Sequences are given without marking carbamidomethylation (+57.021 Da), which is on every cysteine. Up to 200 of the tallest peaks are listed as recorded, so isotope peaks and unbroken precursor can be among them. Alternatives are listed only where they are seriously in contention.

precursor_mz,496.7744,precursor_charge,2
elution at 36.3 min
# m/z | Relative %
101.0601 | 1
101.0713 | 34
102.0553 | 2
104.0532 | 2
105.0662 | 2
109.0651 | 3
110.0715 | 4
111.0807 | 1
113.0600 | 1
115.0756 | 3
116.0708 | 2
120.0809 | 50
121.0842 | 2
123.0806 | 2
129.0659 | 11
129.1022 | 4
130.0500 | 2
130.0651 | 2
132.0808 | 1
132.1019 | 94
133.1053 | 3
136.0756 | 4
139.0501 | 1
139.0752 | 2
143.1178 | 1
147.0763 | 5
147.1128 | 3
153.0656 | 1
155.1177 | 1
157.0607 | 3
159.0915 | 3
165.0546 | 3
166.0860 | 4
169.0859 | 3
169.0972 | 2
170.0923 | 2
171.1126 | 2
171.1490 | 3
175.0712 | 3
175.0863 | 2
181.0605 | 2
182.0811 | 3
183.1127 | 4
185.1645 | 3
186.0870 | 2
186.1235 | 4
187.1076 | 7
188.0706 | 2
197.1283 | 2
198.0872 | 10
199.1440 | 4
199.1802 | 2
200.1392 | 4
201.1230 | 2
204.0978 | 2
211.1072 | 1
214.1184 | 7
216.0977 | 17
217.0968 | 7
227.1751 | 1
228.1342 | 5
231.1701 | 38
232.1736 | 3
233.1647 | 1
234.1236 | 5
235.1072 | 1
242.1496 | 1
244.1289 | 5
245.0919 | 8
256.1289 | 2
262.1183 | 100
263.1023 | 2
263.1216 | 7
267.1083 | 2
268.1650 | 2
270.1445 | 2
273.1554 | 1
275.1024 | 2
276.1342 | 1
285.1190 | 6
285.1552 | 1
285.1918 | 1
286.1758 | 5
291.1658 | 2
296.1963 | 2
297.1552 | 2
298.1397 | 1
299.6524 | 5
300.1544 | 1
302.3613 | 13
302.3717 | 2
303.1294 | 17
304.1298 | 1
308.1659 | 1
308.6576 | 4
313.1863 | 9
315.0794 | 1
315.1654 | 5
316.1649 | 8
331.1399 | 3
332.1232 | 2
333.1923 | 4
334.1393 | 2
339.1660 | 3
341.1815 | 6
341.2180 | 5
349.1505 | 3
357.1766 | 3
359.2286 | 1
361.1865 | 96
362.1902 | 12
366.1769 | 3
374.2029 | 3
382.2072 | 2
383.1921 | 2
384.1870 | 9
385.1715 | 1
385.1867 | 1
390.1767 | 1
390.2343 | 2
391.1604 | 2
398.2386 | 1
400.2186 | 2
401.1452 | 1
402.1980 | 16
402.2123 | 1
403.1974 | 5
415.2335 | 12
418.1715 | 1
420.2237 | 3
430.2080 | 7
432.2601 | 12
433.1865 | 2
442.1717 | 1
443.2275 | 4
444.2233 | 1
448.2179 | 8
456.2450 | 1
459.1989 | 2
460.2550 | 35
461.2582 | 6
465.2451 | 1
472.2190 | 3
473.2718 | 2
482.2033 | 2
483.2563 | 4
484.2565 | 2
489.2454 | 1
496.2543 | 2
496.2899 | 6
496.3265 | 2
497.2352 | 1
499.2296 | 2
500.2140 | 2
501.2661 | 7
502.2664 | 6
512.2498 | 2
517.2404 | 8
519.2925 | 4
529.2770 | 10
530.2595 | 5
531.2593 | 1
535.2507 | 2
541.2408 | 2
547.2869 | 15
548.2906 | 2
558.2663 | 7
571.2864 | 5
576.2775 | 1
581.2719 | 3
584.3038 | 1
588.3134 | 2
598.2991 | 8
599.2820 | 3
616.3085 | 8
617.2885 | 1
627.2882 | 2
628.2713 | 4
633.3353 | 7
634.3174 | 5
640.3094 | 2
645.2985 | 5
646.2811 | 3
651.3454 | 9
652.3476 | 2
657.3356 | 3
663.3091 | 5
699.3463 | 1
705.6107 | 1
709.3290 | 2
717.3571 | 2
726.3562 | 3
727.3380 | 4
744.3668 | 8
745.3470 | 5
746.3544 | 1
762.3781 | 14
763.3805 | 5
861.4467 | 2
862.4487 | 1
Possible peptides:
- FNVVSSQVL - 99%
Modified residues: none | Precursor mass error: +0.4 ppm | Bonds covered: 7 of 8 | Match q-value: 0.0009 | Precursor neutral mass: 991.534 Da | Peptide ends: one end was not made by the enzyme | Residues whose order the peaks leave open: F1-N2
Interpreted peaks: 101.0713 -> imm Q, 120.0809 -> imm F, 121.0842 -> imm F M+1, 132.1019 -> y1, 133.1053 -> y1 M+1, 147.0763 -> int. SS-CO, 157.0607 -> int. SS-H2O, 169.0972 -> int. VS-H2O, 171.1490 -> int. VV-CO, 175.0712 -> int. SS, 186.1235 -> int. NV-CO, 187.1076 -> int. VS, 198.0872 -> int. SQ-H2O, 199.1440 -> int. VV, 200.1392 -> int. QV-CO, 214.1184 -> int. NV, 216.0977 -> int. SQ, 228.1342 -> int. QV, 231.1701 -> y2, 232.1736 -> y2 M+1, 234.1236 -> a2, 245.0919 -> b2-NH3, 262.1183 -> b2, 263.1216 -> b2 M+1, 268.1650 -> int. VVS-H2O, 285.1190 -> int. SSQ-H2O, 286.1758 -> int. VVS, 297.1552 -> int. SQV-H2O, 303.1294 -> int. SSQ, 304.1298 -> int. SSQ M+1, 313.1863 -> int. NVV, 315.1654 -> int. SQV, 333.1923 -> a3, 341.2180 -> y3-H2O, 359.2286 -> y3, 361.1865 -> b3, 362.1902 -> b3 M+1, 400.2186 -> int. NVVS, 402.1980 -> int. VSSQ, 403.1974 -> int. VSSQ M+1, 432.2601 -> a4, 443.2275 -> b4-NH3, 460.2550 -> b4, 461.2582 -> b4 M+1, 519.2925 -> a5, 529.2770 -> b5-H2O, 530.2595 -> b5-NH3, 531.2593 -> b5-NH3 M+1, 547.2869 -> b5, 548.2906 -> b5 M+1, 616.3085 -> b6-H2O, 617.2885 -> b6-NH3, 634.3174 -> b6, 744.3668 -> b7-H2O, 745.3470 -> b7-NH3, 746.3544 -> b7-NH3 M+1, 762.3781 -> b7, 763.3805 -> b7 M+1, 861.4467 -> b8, 862.4487 -> b8 M+1

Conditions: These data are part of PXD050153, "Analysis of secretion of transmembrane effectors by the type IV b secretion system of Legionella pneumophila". Species sampled: Legionella pneumophila. Proteins were proteolysed with trypsin. Mass spectrometer Q Exactive, fragmentation HCD.